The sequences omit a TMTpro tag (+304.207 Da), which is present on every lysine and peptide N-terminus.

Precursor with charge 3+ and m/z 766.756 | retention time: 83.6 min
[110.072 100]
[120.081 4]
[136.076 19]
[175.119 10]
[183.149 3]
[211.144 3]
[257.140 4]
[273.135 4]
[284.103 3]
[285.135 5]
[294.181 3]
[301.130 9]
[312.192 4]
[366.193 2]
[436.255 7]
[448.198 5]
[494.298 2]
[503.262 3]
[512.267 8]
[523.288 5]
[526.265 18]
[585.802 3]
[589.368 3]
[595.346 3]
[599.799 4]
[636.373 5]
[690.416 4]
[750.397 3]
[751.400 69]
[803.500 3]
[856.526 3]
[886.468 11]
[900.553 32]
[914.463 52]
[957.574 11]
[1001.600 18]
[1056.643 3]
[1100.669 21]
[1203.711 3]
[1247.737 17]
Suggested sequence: MSLDYHFVTPLTSLTIR [0.99]
Formula: C99[13C]7H169N23[15N]2O29S
Theoretical neutral mass: 2297.2414 Da
Matched intensity: 91%
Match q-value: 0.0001
Source protein: Inter-alpha-trypsin inhibitor heavy chain H1 (Itih1, Q61702)
Position in protein: 593-609
Taxon: Mus musculus
Precursor neutral mass: 2297.246 Da
Residues the ladder does not order: S13-I16
Interpreted peaks:
- H immonium, 110.072
- F immonium, 120.081
- Y immonium, 136.076
- y1, 175.119
- int PL-CO, 183.149
- int PL, 211.144
- int HF-CO, 257.140
- int YH-CO, 273.135
- int HF, 285.135
- int TPL-H2O, 294.181
- int YH, 301.130
- int TPL, 312.192
- b1, 436.255
- int YHF, 448.198
- b2, 523.288
- b6²⁺, 526.265
- y5, 589.368
- b7²⁺, 599.799
- b3, 636.373
- y6, 690.416
- b4, 751.400
- y7, 803.500
- a5, 886.468
- y8, 900.553
- b5, 914.463
- y9, 1001.600
- y10, 1100.669
- y11, 1247.737

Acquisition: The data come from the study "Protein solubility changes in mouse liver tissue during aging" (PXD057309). Material from Mus musculus was analysed. Recorded for this sample: run type: fraction series; material: liver; fraction: 15. Digestion protease: trypsin. Fragmentation by HCD; spectra measured on Orbitrap Exploris 480.